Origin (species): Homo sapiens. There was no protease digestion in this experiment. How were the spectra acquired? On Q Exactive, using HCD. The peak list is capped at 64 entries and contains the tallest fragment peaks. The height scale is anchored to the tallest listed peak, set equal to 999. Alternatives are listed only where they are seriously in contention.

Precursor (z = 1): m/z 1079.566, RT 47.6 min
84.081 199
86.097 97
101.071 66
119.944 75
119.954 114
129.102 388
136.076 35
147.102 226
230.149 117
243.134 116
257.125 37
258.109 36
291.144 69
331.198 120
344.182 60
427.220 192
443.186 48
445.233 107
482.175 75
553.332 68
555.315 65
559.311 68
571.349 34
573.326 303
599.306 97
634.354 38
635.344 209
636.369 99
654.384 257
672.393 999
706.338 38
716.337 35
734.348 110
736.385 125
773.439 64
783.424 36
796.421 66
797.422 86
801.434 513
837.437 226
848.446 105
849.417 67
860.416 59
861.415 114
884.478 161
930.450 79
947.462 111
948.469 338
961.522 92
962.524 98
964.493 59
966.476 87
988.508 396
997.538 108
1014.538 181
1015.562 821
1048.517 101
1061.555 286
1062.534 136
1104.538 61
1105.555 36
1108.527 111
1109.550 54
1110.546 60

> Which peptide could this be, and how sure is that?
IETTKVEM[Oxidation]L
Chance of being right: 99%

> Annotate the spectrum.
635.344: y5; 736.385: y6; 837.437: y7; 966.476: y8; 243.134: b2; 344.182: b3; 445.233: b4; 573.326: b5; 672.393: b6; 801.434: b7; 948.469: b8; 427.220: b4-H2O; 555.315: b5-H2O; 654.384: b6-H2O; 783.424: b7-H2O; 930.450: b8-H2O; 773.439: a7; 1015.562: p-CH4SO; 1061.555: p-H2O; 1062.534: p-NH3; 230.149: int(TK); 331.198: int(TTK); 84.081: imm. K-NH3; 86.097: imm. L/I

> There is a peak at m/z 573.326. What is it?
Identity of m/z 573.326: b5 - the first 5 residues (IETTK), charge 1+.